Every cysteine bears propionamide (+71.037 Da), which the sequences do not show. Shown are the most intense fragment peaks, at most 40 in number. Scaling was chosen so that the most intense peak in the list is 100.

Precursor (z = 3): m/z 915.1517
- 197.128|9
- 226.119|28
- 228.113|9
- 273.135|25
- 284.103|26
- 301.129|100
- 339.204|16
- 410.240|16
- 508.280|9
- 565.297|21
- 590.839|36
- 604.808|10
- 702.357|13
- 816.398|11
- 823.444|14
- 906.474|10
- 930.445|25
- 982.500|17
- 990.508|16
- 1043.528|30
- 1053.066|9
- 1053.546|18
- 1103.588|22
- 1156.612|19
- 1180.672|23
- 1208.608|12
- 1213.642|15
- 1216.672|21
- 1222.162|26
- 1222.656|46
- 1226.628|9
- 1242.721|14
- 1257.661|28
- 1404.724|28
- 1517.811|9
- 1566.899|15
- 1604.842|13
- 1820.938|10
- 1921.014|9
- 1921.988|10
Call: YHPQIALTSQSLFTLLNNHGPTYK [very high]
Calculated mass: 2742.4129 Da
Precursor error: +7.4 ppm
Share of listed intensity explained: 68%
Bond coverage: 14 of 23
Protein's organism: Homo sapiens
Measured neutral mass: 2742.433 Da
Peaks accounted for:
b_2: 301.129
y_22²⁺ isotope: 1222.656
y_9: 1043.528
int. PQ: 226.119
y_12: 1404.724
y_11: 1257.661
y_22²⁺: 1222.162
y_8: 930.445
a_2: 273.135
y_5: 565.297
y_10: 1156.612
int. PQI: 339.204
int. PQIA: 410.240
y_22-NH3²⁺: 1213.642
b_7: 823.444
y_14: 1604.842
y_6: 702.357
b_11-H2O: 1208.608
y_7: 816.398
b_8-H2O: 906.474
b_11-H2O²⁺: 604.808
y_13: 1517.811
b_11: 1226.628
y_4: 508.280
y_19²⁺: 1053.066

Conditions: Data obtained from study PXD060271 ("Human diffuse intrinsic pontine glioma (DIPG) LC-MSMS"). The sample comes from Homo sapiens. Enzyme: trypsin. These are HCD spectra acquired on Q Exactive HF.